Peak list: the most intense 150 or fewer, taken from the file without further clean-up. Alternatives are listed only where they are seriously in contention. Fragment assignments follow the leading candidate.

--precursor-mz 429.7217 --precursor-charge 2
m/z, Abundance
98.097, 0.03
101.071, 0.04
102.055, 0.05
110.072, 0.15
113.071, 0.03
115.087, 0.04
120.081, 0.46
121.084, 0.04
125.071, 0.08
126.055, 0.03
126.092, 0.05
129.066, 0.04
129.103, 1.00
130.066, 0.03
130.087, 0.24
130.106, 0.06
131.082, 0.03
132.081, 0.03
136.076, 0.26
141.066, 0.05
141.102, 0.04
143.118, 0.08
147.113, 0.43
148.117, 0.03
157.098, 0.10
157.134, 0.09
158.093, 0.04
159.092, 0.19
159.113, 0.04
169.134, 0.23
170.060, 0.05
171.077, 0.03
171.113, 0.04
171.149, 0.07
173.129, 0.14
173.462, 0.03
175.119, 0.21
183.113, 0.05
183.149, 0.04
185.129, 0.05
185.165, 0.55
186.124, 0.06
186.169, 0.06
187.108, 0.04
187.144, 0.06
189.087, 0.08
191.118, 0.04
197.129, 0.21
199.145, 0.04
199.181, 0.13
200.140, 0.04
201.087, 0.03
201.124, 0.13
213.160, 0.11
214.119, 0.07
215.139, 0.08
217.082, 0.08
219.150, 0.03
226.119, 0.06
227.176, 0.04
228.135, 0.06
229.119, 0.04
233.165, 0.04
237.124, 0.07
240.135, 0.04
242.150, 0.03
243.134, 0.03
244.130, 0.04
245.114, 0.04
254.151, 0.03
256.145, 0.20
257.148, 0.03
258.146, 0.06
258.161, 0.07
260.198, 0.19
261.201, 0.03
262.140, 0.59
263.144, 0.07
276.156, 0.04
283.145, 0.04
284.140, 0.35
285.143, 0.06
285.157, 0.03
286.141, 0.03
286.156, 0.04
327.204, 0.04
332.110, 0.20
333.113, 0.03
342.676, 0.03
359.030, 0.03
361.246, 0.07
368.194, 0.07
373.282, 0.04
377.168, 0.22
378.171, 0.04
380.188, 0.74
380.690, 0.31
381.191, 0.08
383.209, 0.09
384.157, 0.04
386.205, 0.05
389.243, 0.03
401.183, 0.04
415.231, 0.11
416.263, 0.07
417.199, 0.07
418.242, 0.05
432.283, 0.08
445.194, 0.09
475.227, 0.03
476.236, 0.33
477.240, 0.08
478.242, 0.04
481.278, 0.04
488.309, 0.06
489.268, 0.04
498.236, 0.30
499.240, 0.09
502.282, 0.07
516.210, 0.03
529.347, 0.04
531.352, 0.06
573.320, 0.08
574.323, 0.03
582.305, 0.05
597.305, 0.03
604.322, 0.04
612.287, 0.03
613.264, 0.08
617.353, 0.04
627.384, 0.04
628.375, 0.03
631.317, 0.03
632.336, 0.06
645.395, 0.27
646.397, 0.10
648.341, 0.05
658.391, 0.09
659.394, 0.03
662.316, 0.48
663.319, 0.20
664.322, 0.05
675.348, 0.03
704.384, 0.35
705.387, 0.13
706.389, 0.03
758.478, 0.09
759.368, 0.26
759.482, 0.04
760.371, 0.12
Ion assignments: y1 +K at 147.113, y2 +D at 262.140, y3 +D at 377.168, y4 +V at 476.236, y5 +W at 662.316, y6 +P at 759.368, y6^2 at 380.188, b2 +VP at 197.129, b3 +W at 383.209, b5 +VD at 597.305, y1-H2O at 129.103, y1-NH3 at 130.087, y2-H2O at 244.130, y2-NH3 at 245.114, a2 at 169.134, int(WVD) at 401.183, int(PWVD) at 498.236, int(WVDD) at 516.210, int(PWVDD) at 613.264, imm(W) at 159.092, y1-H2O iso1 at 130.106, y1 iso1 at 148.117, y2 iso1 at 263.144, y3 iso1 at 378.171, y6^2 iso1 at 380.690, y6^2 iso2 at 381.191, y4 iso1 at 477.240, y4 iso2 at 478.242, int(PWVD) iso1 at 499.240, y5 iso1 at 663.319, y5 iso2 at 664.322, y6 iso1 at 760.371
Best hit: VPWVDDK [almost certain]
Modifications: none
Molecular formula: C40H59N9O12
Precursor error: +0.6 ppm
Explained intensity: 43%
Bond coverage: 6 of 6
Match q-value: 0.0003
Measured neutral mass: 857.429 Da
Order not shown by the fragments: none

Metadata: Recorded for this sample: organism: mouse gut microbiome with Escherichia coli spike-in; material: feces peptides spiked with E. coli peptides; treatment: 13C-labeled E. coli peptide spike-in; dose: 2 atom% 13C. Enzymatic digestion was performed using trypsin. Recorded with HCD fragmentation (instrument: Orbitrap Fusion).